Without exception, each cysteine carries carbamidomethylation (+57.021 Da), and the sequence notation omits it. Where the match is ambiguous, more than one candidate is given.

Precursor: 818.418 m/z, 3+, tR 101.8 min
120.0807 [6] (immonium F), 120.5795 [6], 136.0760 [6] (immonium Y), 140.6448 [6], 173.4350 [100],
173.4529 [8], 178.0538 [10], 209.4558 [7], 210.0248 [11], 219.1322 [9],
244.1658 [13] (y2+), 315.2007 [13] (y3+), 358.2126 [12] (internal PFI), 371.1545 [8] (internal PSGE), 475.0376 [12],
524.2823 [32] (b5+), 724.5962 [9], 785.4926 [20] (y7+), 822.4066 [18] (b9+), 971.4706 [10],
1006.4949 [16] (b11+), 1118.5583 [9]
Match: ATTHLPSGGPSPSGEEYPFIIAPK (prob. 90%)
Molecular formula: C112H169N27O35
Backbone bonds with an ion: 6 of 23

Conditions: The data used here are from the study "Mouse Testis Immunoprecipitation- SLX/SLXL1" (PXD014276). Organism: Mus musculus. Recorded for this sample: material: testis lysate; treatment: SLX/SLXL1 antibody immunoprecipitation. enzyme=trypsin. The technique used to fragment the peptides was HCD.